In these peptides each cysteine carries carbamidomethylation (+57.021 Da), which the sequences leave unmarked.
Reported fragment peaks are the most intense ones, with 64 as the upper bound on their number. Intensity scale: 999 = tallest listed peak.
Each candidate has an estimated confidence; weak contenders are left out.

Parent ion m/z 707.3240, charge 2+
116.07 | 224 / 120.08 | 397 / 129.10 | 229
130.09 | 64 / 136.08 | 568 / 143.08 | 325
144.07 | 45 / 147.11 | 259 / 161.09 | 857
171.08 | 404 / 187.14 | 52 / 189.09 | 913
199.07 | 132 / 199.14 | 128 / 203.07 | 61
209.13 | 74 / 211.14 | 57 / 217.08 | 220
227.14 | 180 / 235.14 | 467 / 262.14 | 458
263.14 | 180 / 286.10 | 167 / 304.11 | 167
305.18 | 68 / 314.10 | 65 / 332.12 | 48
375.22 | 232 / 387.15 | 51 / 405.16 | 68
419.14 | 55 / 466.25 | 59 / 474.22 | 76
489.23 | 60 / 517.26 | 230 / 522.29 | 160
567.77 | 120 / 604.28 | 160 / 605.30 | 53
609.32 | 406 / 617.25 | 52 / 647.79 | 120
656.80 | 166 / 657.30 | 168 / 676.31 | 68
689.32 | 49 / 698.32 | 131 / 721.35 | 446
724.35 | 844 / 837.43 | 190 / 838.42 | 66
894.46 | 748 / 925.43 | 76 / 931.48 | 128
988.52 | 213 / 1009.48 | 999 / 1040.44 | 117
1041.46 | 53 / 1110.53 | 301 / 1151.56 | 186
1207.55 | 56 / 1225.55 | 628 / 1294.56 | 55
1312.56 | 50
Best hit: TSN(deam)TDGIDSFLDK - confident, 99%
PTMs: deamidation on N3
Molecular formula: C59H92N14O26
Matched intensity: 68%
From protein: Long-chain fatty acid transport protein 2 (SLC27A2, O14975)
Protein's organism: Homo sapiens
Neutral mass: 1412.633 Da
Order taken from the database: none
Marked peaks:
147.11 y1 +K
262.14 y2 +D
375.22 y3 +L
522.29 y4 +F
609.32 y5 +S
724.35 y6 +D
837.43 y7 +I
894.46 y8 +G
1009.48 y9 +D
1110.53 y10 +T
1225.55 y11 +N(deam)
656.80 y12^2 +S
189.09 b2 +TS
304.11 b3 +N(deam)
405.16 b4 +T
129.10 y1-H2O
130.09 y1-NH3
1207.55 y11-H2O
604.28 y11-H2O^2
647.79 y12-H2O^2
171.08 b2-H2O
286.10 b3-H2O
387.15 b4-H2O
161.09 a2
698.32 precursor-H2O^2
199.07 int N(deam)T-H2O
203.07 int SN(deam)
217.08 int N(deam)T
419.14 int SN(deam)TD
120.08 imm F
657.30 y12^2 iso1

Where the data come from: Species: Homo sapiens. Sample details: method: Q Exactive, LC-MS/MS. Enzyme: trypsin. Spectra were acquired by HCD fragmentation.